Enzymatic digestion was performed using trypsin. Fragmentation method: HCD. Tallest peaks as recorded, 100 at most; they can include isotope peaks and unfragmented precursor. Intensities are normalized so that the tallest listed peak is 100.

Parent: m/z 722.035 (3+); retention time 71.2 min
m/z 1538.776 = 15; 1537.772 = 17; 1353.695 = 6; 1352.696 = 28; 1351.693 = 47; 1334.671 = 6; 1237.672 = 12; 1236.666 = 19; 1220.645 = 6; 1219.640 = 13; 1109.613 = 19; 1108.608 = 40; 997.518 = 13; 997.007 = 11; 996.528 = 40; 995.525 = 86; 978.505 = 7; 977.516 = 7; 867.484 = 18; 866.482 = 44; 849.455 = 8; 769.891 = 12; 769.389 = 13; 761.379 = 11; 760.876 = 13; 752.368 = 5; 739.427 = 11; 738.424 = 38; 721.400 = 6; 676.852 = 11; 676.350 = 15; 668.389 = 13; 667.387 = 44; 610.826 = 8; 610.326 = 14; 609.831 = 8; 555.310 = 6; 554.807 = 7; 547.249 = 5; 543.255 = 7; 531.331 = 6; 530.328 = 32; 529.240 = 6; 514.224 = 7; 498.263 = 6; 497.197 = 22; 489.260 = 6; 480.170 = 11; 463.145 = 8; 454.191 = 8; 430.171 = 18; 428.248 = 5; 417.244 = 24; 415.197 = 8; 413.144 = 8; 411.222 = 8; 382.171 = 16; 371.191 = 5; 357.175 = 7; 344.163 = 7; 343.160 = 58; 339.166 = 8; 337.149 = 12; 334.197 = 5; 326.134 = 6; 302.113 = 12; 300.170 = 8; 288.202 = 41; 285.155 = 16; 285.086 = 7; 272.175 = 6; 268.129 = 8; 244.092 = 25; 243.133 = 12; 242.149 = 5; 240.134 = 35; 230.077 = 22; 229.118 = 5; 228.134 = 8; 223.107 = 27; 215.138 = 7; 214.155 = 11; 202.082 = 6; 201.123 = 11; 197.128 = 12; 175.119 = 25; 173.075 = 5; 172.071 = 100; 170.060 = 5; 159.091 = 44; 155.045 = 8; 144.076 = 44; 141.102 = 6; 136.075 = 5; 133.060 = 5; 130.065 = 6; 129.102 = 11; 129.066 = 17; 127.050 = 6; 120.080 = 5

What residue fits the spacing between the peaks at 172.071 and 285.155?
With a residue mass of 113.084, leucine or isoleucine (L/I) matches the gap of 113.084.

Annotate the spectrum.
175.119 [y1]; 288.202 [y2]; 417.244 [y3]; 530.328 [y4]; 667.387 [y5]; 334.197 [y5^2]; 738.424 [y6]; 866.482 [y7]; 995.525 [y8]; 498.263 [y8^2]; 1108.608 [y9]; 554.807 [y9^2]; 1236.666 [y10]; 1351.693 [y11]; 676.350 [y11^2]; 1537.772 [y12]; 769.389 [y12^2]; 997.007 [y16^2]; 172.071 [b1]; 285.155 [b2]; 514.224 [b4]; 849.455 [y7-17]; 977.516 [y8-18]; 978.505 [y8-17]; 489.260 [y8-18^2]; 1219.640 [y10-17]; 609.831 [y10-18^2]; 610.326 [y10-17^2]; 1334.671 [y11-17]; 760.876 [y12-17^2]; 268.129 [b2-17]; 382.171 [b3-17]; 497.197 [b4-17]; 144.076 [a1]; 201.123 [int(DL-28)]; 202.082 [int(ND-28)]; 214.155 [int(QI-28)]; 215.138 [int(IE-28)]; 228.134 [int(LN)]; 229.118 [int(DL)]; 230.077 [int(ND)]; 242.149 [int(QI)]; 243.133 [int(IE)]; 244.092 [int(DQ)]; 272.175 [int(LW-28)]; 300.170 [int(LW)]; 302.113 [int(WD)]; 343.160 [int(LND)]; 357.175 [int(DQI)]; 371.191 [int(QIE)]; 415.197 [int(DLW)]; 430.171 [int(WDQ)]; 529.240 [int(NDLW)]; 543.255 [int(LWDQ)]; 159.091 [immonium W]; 173.075 [b1 iso1]; 344.163 [int(LND) iso1]; 531.331 [y4 iso1]; 555.310 [y9^2 iso1]; 610.826 [y10-17^2 iso1]; 668.389 [y5 iso1]; 676.852 [y11^2 iso1]; 739.427 [y6 iso1]; 761.379 [y12-17^2 iso1]; 769.891 [y12^2 iso1]; 867.484 [y7 iso1]; 996.528 [y8 iso1]; 1109.613 [y9 iso1]; 1220.645 [y10-17 iso1]; 1237.672 [y10 iso1]; 1352.696 [y11 iso1]; 1353.695 [y11 iso2]; 1538.776 [y12 iso1]

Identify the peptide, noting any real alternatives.
(+43.01)-QLNDLWDQIEQAHLELR
Match confidence: 99%

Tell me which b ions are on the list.
b1, b2 and b4.

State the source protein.
Cell division cycle 5-like protein (CDC5L, Q99459), residues 734 to 750.

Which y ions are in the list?
y1, y2, y3, y4, y5, y6, y7, y8, y9, y10, y11, y12 and y16.

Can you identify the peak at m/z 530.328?
At m/z 530.328: y4, corresponding to the last 4 residues (LELR), charge 1+.